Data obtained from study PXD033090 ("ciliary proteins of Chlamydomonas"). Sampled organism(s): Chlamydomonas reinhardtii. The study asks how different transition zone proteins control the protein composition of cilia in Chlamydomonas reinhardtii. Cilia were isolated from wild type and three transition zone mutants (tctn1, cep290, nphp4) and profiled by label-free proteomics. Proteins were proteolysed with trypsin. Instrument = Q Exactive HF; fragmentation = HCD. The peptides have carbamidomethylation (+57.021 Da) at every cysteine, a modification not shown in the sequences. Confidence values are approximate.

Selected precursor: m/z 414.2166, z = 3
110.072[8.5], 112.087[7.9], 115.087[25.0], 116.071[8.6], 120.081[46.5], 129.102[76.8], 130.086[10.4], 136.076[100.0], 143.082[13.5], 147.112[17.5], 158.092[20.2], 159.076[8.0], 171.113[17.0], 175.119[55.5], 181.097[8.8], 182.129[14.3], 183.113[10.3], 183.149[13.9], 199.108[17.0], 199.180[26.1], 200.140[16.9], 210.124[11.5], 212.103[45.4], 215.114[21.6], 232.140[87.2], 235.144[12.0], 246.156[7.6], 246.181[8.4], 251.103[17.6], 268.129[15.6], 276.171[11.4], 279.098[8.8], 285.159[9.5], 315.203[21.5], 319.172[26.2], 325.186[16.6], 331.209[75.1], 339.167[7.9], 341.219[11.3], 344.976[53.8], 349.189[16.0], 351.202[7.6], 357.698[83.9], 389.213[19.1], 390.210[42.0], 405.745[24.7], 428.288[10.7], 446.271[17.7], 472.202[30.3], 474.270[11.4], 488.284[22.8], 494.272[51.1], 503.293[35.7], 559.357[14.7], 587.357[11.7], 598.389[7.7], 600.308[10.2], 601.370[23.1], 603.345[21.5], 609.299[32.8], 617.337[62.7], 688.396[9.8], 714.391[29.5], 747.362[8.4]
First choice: FKPTSADYVGR (confidence 0.99)
Mods: none | Precursor error: +2.6 ppm | Intensity explained: 35% | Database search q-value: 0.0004 | Neutral mass: 1239.628 Da | Order not fixed by the main ion series: F1-K2, P3-T4, S5-A6
Interpreted peaks: immonium Y 136.076 | y2 232.140 | y3 331.209 | y1 175.119 | y4 494.272 | immonium F 120.081 | y5 609.299 | internal PTSAD 472.202 | y2-NH3 215.114 | y1-NH3 158.092 | b4 474.270 | b2 276.171 | b7 747.362 | immonium R-NH3 112.087